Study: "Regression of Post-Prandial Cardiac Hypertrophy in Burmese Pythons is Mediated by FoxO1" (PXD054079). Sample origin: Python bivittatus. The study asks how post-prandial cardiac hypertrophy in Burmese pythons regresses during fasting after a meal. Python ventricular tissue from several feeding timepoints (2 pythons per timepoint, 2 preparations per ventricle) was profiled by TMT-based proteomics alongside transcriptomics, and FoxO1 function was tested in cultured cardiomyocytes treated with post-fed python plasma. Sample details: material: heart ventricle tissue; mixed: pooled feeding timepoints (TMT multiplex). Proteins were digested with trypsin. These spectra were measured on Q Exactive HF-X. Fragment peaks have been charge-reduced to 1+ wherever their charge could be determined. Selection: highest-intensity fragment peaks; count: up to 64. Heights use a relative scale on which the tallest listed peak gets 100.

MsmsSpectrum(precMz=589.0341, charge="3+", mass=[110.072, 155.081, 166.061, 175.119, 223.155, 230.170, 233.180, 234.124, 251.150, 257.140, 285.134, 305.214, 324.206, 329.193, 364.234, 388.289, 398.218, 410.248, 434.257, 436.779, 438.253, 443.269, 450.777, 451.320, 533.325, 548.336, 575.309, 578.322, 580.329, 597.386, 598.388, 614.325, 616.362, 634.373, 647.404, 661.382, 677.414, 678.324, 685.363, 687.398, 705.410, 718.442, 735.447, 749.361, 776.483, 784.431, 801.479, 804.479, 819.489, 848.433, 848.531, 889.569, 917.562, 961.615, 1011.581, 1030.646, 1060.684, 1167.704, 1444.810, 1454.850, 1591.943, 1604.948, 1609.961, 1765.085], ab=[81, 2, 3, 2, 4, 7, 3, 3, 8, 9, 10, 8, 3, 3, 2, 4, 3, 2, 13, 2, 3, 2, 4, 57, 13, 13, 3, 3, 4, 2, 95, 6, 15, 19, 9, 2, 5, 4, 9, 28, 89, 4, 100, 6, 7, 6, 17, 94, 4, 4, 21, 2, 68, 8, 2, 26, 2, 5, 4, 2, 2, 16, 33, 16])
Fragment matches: 451.32 [y1] | 598.39 [y2] | 735.45 [y3] | 848.53 [y4] | 961.62 [y5] | 1060.68 [y6] | 434.26 [b1] | 533.33 [b2] | 634.37 [b3] | 705.41 [b4] | 804.48 [b5] | 917.56 [b6] | 1030.65 [b7] | 1167.70 [b8] | 616.36 [b3-18] | 687.40 [b4-18] | 677.41 [a4] | 776.48 [a5] | 889.57 [a6] | 1765.09 [precursor] | 223.16 [LH-28 internal] | 251.15 [LH internal] | 257.14 [HF-28 internal] | 285.13 [HF internal] | 364.23 [LLH internal] | 398.22 [LHF internal] | 110.07 [immonium H] | 305.21 [intact tag]
First choice: [TMTpro]-EVTAVLLHFK[TMTpro]
Certainty: near certain
Also possible: none
Modified residues: a TMTpro tag on the N-terminus and a TMTpro tag on K10 | Precursor error: +0.6 ppm | Bond coverage: 9 of 9 | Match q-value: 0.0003 | Source protein: Exocyst complex component 5 (EXOC5, A0A9F5IA23) | Organism: Python bivittatus